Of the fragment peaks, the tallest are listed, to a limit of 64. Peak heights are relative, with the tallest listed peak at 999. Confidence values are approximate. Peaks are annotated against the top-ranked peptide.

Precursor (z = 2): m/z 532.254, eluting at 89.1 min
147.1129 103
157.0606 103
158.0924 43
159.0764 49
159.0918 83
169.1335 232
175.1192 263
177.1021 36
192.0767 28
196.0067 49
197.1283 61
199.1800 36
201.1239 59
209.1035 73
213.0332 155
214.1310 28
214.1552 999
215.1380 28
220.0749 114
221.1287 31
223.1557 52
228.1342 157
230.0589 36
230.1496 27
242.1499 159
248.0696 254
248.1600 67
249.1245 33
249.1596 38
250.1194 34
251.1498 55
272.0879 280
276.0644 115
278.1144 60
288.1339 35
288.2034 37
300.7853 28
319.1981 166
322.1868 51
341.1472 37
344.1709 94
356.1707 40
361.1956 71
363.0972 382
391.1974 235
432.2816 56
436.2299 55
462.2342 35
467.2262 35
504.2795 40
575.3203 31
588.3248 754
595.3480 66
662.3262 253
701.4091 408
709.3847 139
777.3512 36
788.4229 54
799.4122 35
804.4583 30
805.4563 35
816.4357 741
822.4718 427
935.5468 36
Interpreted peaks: y1-17 158.0924, imm(W) 159.0918, y1 175.1192, a2 220.0749, internal LGG 228.1342, b2-18 230.0589, b2 248.0696, y2-17 344.1709, y2 361.1956, b3 363.0972, y5 588.3248, y6 701.4091, y7-17 799.4122, y7 816.4357
Peptide: SC(cam)DLGGLWR [99%]
Chemical formula: C45H70N14O14S; Matched intensity: 41%; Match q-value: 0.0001; Measured neutral mass: 1062.493 Da; Order not fixed by the main ion series: S1-C2, G5-L7

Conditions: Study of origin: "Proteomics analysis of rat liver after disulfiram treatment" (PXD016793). Organism(s): Rattus norvegicus. Sample conditions: strain: Sprague-Dawley; material: liver; treatment: disulfiram; dose: 100 mg/kg body weight; medium: standard diet; time: 12 weeks. The enzyme used for digestion was trypsin. Peptides were fragmented with HCD and the spectra were recorded on Q Exactive.